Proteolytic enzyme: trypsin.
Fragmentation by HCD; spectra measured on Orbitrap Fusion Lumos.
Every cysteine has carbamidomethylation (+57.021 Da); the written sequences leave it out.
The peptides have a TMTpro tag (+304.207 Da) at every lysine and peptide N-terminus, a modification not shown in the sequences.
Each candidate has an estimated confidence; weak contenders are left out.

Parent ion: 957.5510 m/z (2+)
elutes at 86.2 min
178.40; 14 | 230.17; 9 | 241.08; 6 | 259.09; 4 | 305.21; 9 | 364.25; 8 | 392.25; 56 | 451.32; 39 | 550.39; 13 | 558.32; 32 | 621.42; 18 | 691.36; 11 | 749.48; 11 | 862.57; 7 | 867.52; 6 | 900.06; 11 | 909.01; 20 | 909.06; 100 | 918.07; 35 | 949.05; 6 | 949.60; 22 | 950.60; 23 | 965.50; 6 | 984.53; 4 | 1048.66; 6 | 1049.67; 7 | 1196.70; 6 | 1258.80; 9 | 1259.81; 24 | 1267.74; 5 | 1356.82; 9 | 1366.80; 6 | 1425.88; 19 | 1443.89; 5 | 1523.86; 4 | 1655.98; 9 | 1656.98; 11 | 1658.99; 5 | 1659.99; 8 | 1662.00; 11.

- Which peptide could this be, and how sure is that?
  SPS[+79.9663]PLVSLQAVK - high

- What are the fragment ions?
  y1 451.32
y2 550.39
y3 621.42
y4 749.48
y5 862.57
y6 949.60
y7 1048.66
y9 1258.80
b1 392.25
b6 965.50
b3-H3PO4 558.32
b6-H3PO4 867.52
a1 364.25
whole tag 305.21
y6 iso1 950.60
y7 iso1 1049.67

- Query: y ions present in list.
  y1, y2, y3, y4, y5, y6, y7 and y9.

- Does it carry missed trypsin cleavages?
  No.

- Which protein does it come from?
  BLOC-2 complex member HPS5 (HPS5, Q9UPZ3), residues 532 to 543.